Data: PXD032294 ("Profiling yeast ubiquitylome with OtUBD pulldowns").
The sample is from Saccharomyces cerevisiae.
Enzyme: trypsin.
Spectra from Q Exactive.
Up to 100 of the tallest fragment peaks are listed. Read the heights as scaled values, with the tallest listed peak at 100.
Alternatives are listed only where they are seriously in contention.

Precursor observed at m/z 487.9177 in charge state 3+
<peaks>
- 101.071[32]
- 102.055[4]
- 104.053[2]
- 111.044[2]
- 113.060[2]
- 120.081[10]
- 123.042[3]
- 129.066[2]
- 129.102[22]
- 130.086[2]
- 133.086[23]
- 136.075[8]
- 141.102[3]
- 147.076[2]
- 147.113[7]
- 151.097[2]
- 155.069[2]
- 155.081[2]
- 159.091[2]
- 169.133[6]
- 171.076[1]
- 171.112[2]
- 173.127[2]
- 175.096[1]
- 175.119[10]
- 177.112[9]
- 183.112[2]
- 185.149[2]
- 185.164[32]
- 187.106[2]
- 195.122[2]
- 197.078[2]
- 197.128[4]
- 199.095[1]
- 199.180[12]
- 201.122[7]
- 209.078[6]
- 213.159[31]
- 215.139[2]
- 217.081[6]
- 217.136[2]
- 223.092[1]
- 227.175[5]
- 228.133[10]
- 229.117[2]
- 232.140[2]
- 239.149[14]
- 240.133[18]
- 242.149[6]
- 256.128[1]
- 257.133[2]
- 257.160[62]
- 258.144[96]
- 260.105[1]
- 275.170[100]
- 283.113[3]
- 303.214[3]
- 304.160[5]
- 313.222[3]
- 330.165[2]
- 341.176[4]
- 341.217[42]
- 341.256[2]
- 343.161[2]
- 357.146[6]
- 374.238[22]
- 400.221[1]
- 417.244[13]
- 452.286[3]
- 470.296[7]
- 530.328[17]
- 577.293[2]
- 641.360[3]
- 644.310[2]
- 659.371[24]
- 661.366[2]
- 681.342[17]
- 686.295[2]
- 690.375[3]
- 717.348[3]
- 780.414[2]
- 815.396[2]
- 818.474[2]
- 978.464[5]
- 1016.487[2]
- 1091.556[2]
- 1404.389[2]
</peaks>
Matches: {"TDLSADTVELIER": "99%"}
PTMs: none
Chemical formula: C61H104N16O25
Precursor mass error: -3.1 ppm
Bond coverage: 7 of 12
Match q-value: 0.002
Neutral mass: 1460.731 Da
Fragment annotation: 102.055 (E immonium), 175.119 (y(1)), 217.081 (b(2)), 304.160 (y(2)), 330.165 (b(3)), 400.221 (y(3)-NH3), 417.244 (y(3)), 530.328 (y(4)), 641.360 (y(5)-H2O), 659.371 (y(5)), 686.295 (b(7)-H2O)